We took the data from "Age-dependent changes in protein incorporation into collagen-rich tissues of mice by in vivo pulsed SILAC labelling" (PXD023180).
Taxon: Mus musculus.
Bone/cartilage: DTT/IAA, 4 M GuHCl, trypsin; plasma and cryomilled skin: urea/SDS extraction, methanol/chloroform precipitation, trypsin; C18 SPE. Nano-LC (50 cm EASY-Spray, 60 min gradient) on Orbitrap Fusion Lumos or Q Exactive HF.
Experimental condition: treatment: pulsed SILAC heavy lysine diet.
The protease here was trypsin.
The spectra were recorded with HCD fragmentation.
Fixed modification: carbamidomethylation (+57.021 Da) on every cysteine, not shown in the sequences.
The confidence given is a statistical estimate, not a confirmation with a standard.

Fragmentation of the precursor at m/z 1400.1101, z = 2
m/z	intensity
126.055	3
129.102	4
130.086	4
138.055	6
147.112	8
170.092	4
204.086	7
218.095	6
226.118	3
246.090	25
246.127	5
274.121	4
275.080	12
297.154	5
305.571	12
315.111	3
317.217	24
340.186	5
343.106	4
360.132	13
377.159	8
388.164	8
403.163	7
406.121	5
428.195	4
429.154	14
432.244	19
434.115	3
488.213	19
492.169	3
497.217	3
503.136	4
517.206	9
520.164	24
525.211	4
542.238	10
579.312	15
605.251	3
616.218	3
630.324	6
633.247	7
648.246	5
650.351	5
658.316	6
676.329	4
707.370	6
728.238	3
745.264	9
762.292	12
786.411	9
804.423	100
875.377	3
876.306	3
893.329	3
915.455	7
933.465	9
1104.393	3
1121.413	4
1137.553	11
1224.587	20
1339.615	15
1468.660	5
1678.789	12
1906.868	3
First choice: NMNCIEMGGNPLEN[+0.9840]SGFEPGAFDGLK
P(correct): 99%
Modifications: deamidation on N14 | Theoretical neutral mass: 2798.1986 Da | Share of listed intensity explained: 81% | Bond coverage: 19 of 25 | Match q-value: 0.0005 | Stretches of unproven order: N1-M2, G8-N10, P11-L12, G16-F17, G24-L25
Peak annotations:
y1: 147.112
y3: 317.217
y4: 432.244
y5: 579.312
y6: 650.351
y7: 707.370
y8: 804.423
y9: 933.465
y11: 1137.553
y12: 1224.587
y13: 1339.615
y14: 1468.660
y16: 1678.789
y19: 1906.868
b2: 246.090
b3: 360.132
b4: 520.164
b5: 633.247
b6: 762.292
b7: 893.329
b10: 1121.413
y1-H2O: 129.102
y1-NH3: 130.086
y8-H2O: 786.411
y9-H2O: 915.455
b3-NH3: 343.106
b4-NH3: 503.136
b5-NH3: 616.218
b6-NH3: 745.264
b7-NH3: 876.306
b10-NH3: 1104.393
a2: 218.095
a4: 492.169
a5: 605.251
int. PGA: 226.118
int. CI-CO: 246.127
int. CI: 274.121
int. NC: 275.080
int. PLE: 340.186
int. NCI: 388.164
int. CIE: 403.163
int. MNC: 406.121
int. PGAFD: 488.213
int. NCIE: 517.206